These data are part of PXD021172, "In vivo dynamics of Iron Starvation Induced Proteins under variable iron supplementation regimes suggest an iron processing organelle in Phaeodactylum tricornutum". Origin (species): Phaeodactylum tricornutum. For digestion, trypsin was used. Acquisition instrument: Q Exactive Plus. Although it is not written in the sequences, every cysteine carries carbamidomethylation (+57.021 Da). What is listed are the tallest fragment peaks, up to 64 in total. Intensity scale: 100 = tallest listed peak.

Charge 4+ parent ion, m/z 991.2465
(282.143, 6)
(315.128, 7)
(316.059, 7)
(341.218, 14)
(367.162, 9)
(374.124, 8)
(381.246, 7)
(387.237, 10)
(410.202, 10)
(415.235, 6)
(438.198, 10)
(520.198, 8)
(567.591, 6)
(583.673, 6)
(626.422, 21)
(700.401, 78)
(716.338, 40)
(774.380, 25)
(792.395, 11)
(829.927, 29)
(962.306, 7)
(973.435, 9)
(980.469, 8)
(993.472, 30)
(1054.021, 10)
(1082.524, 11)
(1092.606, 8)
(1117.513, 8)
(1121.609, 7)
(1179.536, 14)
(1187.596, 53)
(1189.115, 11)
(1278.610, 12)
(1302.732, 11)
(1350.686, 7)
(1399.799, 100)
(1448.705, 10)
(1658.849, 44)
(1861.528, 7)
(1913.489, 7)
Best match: AAVVTGNFEEDIGATLPLGFWDPLGLVADGNQEKFDR, strong
Elemental formula: C179H269N45O57
Calculated monoisotopic mass: 3960.9534 Da
Precursor mass error: +0.9 ppm
Share of listed intensity explained: 42%
Bonds covered: 10 of 36
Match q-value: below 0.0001
Organism: Phaeodactylum tricornutum
Observed mass: 3960.957 Da
Residues whose order the peaks leave open: A1-V4, T5-L16, P17-L18, W21-D22, P23-L24, G25-L26, A28-D29, G30-R37
Fragment ions: 993.472 y8 | 1179.536 y10 | 1278.610 y11 | 1448.705 y13 | 1658.849 y15 | 829.927 y15^2 | 980.469 y17^2 | 1054.021 y18^2 | 1082.524 y19^2 | 1187.596 y21^2 | 341.218 b4 | 716.338 y13-NH3^2 | 381.246 internal LPLG | 415.235 internal PLGF